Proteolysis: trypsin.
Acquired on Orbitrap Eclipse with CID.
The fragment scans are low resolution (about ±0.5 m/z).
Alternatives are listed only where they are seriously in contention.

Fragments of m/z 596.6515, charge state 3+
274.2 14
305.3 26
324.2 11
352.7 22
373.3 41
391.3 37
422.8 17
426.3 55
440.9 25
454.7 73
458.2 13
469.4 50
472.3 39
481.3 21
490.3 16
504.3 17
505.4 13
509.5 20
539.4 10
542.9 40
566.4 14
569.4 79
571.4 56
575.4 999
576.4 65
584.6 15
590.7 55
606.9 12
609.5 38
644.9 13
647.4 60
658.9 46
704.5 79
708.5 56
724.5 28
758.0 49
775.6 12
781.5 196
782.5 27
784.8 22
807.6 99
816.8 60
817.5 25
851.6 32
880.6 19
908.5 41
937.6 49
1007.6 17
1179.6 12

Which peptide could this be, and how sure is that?
(+304.21)-DAAASMGVGDHVVVR (high)

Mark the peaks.
781.5 y7, 807.6 b14++, 569.4 y11-H2O++, 454.7 b7++, 708.5 b12++, 469.4 y9++, 758.0 b13++, 937.6 y9, 658.9 b11++, 373.3 y3, 908.5 b7, 472.3 y4, 609.5 y5, 391.3 y7++, 851.6 b6, 724.5 y6, 782.5 y7 isotope, 305.3 y5++, 440.9 y8++, 880.6 y8, 1007.6 b8, 274.2 y2, 1179.6 b10

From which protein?
Glutamate-1-semialdehyde 2,1-aminomutase (DEJ49_03810, A0A5P2CS60), residues 337 to 351; number of other genes with the same peptide: 1.

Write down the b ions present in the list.
b6, b7, b8, b10, b11, b12, b13 and b14.

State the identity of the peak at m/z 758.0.
Assignment for m/z 758.0: b13++, i.e. the first 13 residues (DAAASMGVGDHVV), charge 2+.